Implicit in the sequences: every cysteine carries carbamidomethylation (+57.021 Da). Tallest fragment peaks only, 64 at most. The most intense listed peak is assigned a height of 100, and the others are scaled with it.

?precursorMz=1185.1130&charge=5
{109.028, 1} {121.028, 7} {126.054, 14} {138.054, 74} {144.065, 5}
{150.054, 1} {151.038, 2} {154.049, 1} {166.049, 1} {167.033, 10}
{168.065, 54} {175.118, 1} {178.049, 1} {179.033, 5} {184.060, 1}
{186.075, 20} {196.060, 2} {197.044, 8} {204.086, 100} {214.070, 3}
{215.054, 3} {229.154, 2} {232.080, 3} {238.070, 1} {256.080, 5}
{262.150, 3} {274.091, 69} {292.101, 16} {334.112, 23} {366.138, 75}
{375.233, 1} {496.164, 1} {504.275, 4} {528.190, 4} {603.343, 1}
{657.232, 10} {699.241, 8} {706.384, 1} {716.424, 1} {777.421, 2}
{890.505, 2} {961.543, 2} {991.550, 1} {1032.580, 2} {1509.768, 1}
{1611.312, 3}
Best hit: VVHAVEAALAAFNAQNN(HexNAc6Hex5NeuAc3)GSYFQLVEISR at M+1 (fairly high, 90%)
Modified residues: an N-glycan of composition HexNAc6Hex5NeuAc3 on N17
Elemental formula: C246H387N47O120
Calculated monoisotopic mass: 5919.5625 Da
Matched intensity: 82%
Bonds covered: 12 of 27
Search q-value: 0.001
Protein match: Alpha-2-HS-glycoprotein (AHSG, A0A5F5Q0V8)
Protein positions: 159-186
Species: Equus caballus
Neutral mass: 5920.529 Da (M+1 peak)
Order taken from the database: V1-A7, F12-Y20, F21-Q22
Annotation: 175.12 y1, 262.15 y2, 375.23 y3, 504.28 y4, 603.34 y5, 716.42 y6, 991.55 y8, 706.38 b7, 777.42 b8, 890.51 b9, 961.54 b10, 1032.58 b11, 138.05 HexNAc fragment, 144.07 HexNAc fragment, 168.07 HexNAc-2H2O, 186.08 HexNAc-H2O, 204.09 HexNAc, 274.09 NeuAc-H2O, 292.10 NeuAc, 366.14 HexHexNAc, 528.19 Hex2HexNAc, 657.23 HexHexNAcNeuAc, 1509.77 Y0^2+, 1611.31 Y1^2+

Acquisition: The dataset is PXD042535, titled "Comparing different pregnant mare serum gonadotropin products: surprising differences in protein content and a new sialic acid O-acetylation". In terms of species, the sample is from Equus caballus. Experimental condition: material: pregnant mare serum gonadotropin product; product: company A. Digested with trypsin. Data were collected on Q Exactive.